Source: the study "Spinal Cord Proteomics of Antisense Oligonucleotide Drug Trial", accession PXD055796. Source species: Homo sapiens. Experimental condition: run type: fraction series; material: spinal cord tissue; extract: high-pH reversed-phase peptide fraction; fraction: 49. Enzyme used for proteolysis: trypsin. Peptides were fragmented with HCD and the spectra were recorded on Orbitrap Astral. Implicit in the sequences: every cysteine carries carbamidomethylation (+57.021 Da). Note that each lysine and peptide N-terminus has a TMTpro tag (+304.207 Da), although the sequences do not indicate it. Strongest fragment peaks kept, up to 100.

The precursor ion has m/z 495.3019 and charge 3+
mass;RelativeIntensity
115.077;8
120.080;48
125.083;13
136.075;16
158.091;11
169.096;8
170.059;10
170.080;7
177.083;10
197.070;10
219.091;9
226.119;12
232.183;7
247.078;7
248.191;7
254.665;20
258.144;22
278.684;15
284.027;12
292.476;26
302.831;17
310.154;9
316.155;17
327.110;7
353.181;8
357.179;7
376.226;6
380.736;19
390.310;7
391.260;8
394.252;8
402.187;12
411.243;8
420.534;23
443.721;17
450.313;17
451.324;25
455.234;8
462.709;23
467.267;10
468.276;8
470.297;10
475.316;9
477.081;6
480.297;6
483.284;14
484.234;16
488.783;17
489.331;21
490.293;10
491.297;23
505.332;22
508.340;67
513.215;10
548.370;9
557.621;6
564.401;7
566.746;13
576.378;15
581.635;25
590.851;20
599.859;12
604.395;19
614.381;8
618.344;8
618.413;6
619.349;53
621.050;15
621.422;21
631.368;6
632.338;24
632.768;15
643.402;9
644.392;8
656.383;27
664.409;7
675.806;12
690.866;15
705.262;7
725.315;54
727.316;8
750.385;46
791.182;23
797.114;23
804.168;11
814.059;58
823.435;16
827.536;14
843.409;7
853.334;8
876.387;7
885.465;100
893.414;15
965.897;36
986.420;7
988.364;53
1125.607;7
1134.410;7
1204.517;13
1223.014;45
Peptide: WQMLIGK
How sure: good
Mods: only the fixed ones
Monoisotopic mass: 1482.8878 Da
Explained intensity: 15%
Bonds covered: 6 of 6
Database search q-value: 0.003
Protein: Zinc finger CCCH-type antiviral protein 1 (ZC3HAV1, Q7Z2W4)
Neutral mass: 1482.884 Da
Stretches of unproven order: none
Annotation:
ion	m/z
y(1)	451.32
y(2)	508.34
y(3)	621.42
b(1)	491.30
b(2)	619.35
b(3)	750.39
y(3)-NH3	604.40